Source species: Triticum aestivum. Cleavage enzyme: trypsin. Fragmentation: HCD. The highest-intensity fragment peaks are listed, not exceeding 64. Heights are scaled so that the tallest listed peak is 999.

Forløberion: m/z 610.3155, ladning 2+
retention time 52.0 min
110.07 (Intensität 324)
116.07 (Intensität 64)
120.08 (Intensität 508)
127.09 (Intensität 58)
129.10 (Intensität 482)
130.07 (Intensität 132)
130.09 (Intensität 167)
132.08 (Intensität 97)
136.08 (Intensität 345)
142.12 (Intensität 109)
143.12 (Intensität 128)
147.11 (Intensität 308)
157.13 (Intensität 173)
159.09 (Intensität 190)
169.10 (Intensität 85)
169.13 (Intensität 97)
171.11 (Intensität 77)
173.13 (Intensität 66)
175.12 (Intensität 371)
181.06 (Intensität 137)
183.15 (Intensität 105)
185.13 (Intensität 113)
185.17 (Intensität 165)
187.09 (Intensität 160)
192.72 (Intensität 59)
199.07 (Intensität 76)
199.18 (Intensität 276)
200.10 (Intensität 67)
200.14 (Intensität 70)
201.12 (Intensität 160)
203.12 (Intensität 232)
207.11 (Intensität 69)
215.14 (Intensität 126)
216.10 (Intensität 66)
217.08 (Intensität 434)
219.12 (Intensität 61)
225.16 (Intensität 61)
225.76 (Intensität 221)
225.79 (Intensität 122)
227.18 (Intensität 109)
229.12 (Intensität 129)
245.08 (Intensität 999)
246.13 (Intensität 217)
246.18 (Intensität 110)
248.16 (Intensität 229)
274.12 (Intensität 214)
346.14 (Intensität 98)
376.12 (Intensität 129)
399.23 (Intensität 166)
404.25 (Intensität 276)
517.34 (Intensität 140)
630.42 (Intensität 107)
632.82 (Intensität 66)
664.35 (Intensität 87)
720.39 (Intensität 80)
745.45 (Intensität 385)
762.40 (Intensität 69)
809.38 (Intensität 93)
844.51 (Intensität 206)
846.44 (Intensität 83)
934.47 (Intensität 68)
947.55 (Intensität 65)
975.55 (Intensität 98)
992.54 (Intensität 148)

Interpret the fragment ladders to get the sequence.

The precursor appears at m/z 610.3155 with charge 2+; its neutral mass is 1218.616 Da.

Stepping through the y ions from the C-terminus, beginning from water plus a proton (19.018):
y1 147.11: +128.09 = K
y2 248.16: +101.05 = T
y? 404.25: +156.09 = tentatively R, or G + V, order unknown
y? 517.34: +113.09 = L/I
y? 630.42: +113.08 = L/I
y? 745.45: +115.03 = D
y? 844.51: +99.06 = V
y? 975.55: +131.04 = M
Subtract the last y ion from the whole peptide (MH+): 244.07 = tentatively D + E, or M(+15.99) + P, order unknown

The b ions, taken from the N-terminus, build up from a proton (1.007):
b2 245.08: +244.07 = tentatively D + E, or M(+15.99) + P, order unknown
b3 376.12: +131.04 = M

Putting the steps together: {244.07}MVDLL{156.09}TK. This is not a full sequence. Any L could be I.

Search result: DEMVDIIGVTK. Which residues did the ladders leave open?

DE accounts for the 244.07 gap (calc. 244.070).
GV accounts for the 156.09 gap (calc. 156.090).
The whole peptide comes to 1218.617 Da, against 1218.616 measured.

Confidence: confident, 99%
Peak annotations: 147.11 y1+ | 248.16 y2+ | 404.25 y4+ | 517.34 y5+ | 630.42 y6+ | 745.45 y7+ | 844.51 y8+ | 975.55 y9+ | 245.08 b2+ | 376.12 b3+ | 129.10 y1-H2O+ | 130.09 y1-NH3+ | 217.08 a2+ | 346.14 internal MVD | 399.23 internal DIIG